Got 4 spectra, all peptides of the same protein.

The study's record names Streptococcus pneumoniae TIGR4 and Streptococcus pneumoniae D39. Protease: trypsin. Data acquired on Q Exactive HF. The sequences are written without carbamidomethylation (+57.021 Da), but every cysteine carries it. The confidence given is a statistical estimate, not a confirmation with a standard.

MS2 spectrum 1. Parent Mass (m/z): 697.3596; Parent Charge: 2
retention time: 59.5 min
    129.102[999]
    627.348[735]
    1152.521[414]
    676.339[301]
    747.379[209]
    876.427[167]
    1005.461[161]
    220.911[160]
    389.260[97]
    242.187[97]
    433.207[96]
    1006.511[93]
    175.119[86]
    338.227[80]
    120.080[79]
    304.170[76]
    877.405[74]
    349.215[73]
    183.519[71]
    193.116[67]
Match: IKFEEAPAEFGR
ID confidence: 0.99
Peak annotations: Imm-F (120.080), y1 (175.119), b2 (242.187), b3 (389.260), y6 (676.339), y7 (747.379), y8 (876.427), y9 (1005.461), y10 (1152.521)

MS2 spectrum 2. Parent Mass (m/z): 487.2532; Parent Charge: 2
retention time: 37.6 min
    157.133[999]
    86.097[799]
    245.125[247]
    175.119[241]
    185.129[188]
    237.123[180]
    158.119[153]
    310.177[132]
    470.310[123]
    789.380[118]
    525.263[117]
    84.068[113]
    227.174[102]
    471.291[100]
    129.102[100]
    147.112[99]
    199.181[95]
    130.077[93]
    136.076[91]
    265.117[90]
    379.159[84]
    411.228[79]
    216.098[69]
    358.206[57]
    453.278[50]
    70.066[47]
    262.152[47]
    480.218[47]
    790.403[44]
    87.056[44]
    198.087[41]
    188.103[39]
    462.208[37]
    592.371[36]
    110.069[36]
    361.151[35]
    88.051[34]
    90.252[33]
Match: AITYNTYK
ID confidence: 0.98
Peak annotations: Imm-L/I (86.097), Imm-N (87.056), y1-H2O (129.102), Imm-Y (136.076), y1 (147.112), a2 (157.133), b2 (185.129), internal NT-CO (188.103), internal NT-H2O (198.087), internal NT (216.098), internal TY-CO (237.123), internal TY (265.117), y2 (310.177), internal TYN-H2O (361.151), internal TYN (379.159), y3 (411.228), y4 (525.263), y6 (789.380)

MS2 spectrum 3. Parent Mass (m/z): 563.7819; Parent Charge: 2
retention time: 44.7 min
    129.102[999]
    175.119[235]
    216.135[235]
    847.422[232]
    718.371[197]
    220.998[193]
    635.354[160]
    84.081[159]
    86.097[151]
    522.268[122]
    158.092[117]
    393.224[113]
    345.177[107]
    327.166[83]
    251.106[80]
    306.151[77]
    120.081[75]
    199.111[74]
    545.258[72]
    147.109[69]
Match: SKEM[Oxidation]LEAFR
ID confidence: 0.99
Peak annotations: Imm-K-NH3 (84.081), Imm-L/I (86.097), Imm-F (120.081), y1-NH3 (158.092), y1 (175.119), b2 (216.135), b3-H2O (327.166), b3 (345.177), y3 (393.224), y4 (522.268), y5 (635.354)

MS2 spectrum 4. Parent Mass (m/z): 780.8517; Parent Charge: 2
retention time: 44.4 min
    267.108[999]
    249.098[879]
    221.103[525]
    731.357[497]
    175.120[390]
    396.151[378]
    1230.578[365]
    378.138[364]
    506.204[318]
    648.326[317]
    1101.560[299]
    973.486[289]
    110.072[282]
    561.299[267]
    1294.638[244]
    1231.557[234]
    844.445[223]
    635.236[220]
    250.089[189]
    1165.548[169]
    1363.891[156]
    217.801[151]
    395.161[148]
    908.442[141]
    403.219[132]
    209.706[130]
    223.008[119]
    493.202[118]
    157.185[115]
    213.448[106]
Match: EHEQEIM[Oxidation]SGTVER
ID confidence: 0.99
Peak annotations: Imm-H (110.072), y1 (175.120), b2-H2O (249.098), b2 (267.108), b3-H2O (378.138), b3 (396.151), b4-H2O (506.204), y5 (561.299), b5-H2O (635.236), y6 (648.326), y8-CH4SO (844.445), y8 (908.442), y9-CH4SO (973.486), y10 (1165.548)

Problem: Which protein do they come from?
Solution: Transcription termination/antitermination protein NusA (nusA, A0A0H2ZL13, Streptococcus pneumoniae).

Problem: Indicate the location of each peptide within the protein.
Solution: SKEMLEAFR (2-10), IKFEEAPAEFGR (93-104), AITYNTYK (124-131), EHEQEIMSGTVER (132-144).

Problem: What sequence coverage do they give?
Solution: Of 378 residues, they cover 42 (11%).